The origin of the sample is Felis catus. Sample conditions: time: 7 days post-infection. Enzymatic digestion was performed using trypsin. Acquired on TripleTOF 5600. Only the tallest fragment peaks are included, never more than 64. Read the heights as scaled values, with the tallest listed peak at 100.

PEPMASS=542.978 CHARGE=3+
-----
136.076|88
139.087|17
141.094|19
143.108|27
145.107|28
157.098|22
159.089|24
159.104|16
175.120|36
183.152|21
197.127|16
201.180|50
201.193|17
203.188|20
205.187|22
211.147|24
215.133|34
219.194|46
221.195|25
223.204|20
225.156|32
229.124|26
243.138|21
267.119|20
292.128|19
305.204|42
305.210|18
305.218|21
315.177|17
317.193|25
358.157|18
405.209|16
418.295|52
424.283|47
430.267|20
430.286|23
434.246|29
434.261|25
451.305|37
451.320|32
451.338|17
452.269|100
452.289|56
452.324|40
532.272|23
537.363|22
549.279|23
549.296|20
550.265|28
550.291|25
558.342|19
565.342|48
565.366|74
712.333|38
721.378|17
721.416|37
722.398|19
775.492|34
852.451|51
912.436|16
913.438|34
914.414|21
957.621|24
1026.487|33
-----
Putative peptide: (+304.21)-FLPLMYQLAAR
P(correct): 99%
Explained intensity: 23%; Bond coverage: 6 of 10; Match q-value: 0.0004; Source protein: Serine-protein kinase ATM (ATM, A0ABI7XHH9); Residues: 2517-2527; Organism: Felis catus
Fragment matches: 136.076 Imm-Y, 175.120 y1, 317.193 y3, 424.283 a1, 452.289 b1, 537.363 a2, 558.342 y5, 565.366 b2, 775.492 b4, 852.451 y7